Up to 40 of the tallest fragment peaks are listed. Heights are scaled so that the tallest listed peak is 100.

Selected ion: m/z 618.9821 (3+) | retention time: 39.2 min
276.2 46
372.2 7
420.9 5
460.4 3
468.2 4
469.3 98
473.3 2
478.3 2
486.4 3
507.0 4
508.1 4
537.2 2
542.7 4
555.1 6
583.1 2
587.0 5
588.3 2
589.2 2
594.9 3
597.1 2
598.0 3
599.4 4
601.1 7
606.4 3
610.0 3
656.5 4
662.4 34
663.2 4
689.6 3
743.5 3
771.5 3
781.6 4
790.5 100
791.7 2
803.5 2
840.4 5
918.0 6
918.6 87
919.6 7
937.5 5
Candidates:
* (tmt)-QQLGFDPPHQSDTR, 99%
Mods: a TMT 6/10/11-plex tag on the N-terminus | Chemical formula: C77[13C]4H124N23[15N]O26 | Calculated monoisotopic mass: 1853.9223 Da | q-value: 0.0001 | Source protein: Phospholipid-transporting ATPase IF (ATP11B, Q9Y2G3) | Measured neutral mass: 1853.924 Da | Order taken from the database: Q1-Q2, S11-D12, T13-R14
Assignments: 276.2 = y2, 372.2 = y6^2, 420.9 = y7^2, 469.3 = y8^2, 478.3 = y4, 486.4 = b2, 588.3 = y5-18, 599.4 = b3, 606.4 = y5, 656.5 = b4, 689.6 = b10^2, 743.5 = y6, 790.5 = b12^2, 803.5 = b5, 840.4 = y7, 918.6 = b6, 919.6 = b6 iso1, 937.5 = y8

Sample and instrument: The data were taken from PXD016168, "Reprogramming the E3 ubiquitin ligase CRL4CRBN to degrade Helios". Species of origin: Homo sapiens. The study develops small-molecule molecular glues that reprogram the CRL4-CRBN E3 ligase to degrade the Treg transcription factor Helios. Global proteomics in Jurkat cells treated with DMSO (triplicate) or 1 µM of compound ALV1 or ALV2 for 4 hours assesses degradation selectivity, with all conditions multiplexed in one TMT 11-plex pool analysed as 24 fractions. Sample conditions: run type: fraction series; strain: Jurkat; material: cells; health: T-cell acute lymphoblastic leukemia cell line; time: 4 hours; tmt channels: vehicle (DMSO) x3, ALV1 1 µM, ALV2 1 µM; fraction: 21. Digestion: trypsin. Data were collected with CID fragmentation on Orbitrap Fusion Lumos. Fragments were measured at unit resolution, so match them within 0.5 m/z.